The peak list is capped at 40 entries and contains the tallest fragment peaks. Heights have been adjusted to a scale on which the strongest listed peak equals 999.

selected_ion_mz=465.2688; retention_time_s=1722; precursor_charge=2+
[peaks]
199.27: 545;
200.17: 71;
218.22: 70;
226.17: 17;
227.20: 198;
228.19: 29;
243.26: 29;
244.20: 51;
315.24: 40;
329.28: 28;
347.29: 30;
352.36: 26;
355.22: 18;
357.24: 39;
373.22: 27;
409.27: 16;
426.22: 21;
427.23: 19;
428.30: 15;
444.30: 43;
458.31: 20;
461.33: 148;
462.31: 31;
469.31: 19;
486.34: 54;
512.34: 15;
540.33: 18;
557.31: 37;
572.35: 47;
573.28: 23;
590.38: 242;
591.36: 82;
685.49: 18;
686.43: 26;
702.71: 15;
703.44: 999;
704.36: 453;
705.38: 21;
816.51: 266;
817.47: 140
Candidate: LLLENEAK
Confidence: 0.99
Other possibilities: nothing close
Modifications: none; Elemental formula: C41H72N10O14; Precursor error: +0.1 ppm; Share of listed intensity explained: 84%; Backbone bonds with an ion: 6 of 7; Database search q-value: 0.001; Neutral mass: 928.523 Da
Peak labels:
218.22	y2+ +AK
347.29	y3+ +E
461.33	y4+ +N
590.38	y5+ +E
703.44	y6+ +L
352.36	y6++
816.51	y7+ +L
227.20	b2+ +LL
329.28	y3-H2O+
444.30	y4-NH3+
572.35	y5-H2O+
686.43	y6-NH3+
199.27	a2+
462.31	y4+ isotope
591.36	y5+ isotope
704.36	y6+ isotope
817.47	y7+ isotope

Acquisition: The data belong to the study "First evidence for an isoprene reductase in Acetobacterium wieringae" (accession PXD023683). Proteolysis was carried out with trypsin. Fragment spectra were generated by HCD and measured on Orbitrap Fusion Lumos. Fragment masses are of low resolution, good to about 0.5 m/z.